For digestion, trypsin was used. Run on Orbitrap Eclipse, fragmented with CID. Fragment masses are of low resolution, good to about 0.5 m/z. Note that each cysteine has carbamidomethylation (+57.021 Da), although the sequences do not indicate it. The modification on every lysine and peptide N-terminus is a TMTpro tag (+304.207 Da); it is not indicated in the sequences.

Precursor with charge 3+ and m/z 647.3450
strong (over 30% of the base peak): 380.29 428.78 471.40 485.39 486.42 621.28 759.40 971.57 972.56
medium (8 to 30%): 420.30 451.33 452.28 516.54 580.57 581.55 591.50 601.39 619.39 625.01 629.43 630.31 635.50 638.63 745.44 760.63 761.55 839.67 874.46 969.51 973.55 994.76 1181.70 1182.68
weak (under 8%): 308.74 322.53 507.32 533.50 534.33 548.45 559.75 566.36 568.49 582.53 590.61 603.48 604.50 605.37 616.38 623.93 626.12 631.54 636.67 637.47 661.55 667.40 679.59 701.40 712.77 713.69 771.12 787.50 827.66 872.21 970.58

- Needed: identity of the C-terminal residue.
  Arginine [R].

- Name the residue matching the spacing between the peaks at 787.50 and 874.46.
  Observed difference: 86.96. Matching residue: serine (S). Residue mass: 87.03.

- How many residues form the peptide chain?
  The peptide is 14 residues long.

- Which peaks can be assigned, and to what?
  y5 601.39
y6 +W 787.50
y7 +S 874.46
y8 +P 971.57
y10 +PL 1181.70
y10^2 591.50
b1 +D 420.30
b2 +S 507.32
b4 +HD 759.40
b4^2 380.29
b5^2 +P 428.78
b6 +L 969.51
b6^2 485.39
a3 616.38
b6+i 970.58
y8+i 972.56
y10+i 1182.68

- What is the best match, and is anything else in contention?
  DSHDPLPSWAELLR
Posterior probability: 99%
Lower-ranked matches: none

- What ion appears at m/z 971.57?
  mz=971.57; ion=y8; description=the last 8 residues (PSWAELLR), charge 1+

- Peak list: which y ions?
  y5, y6, y7, y8 and y10.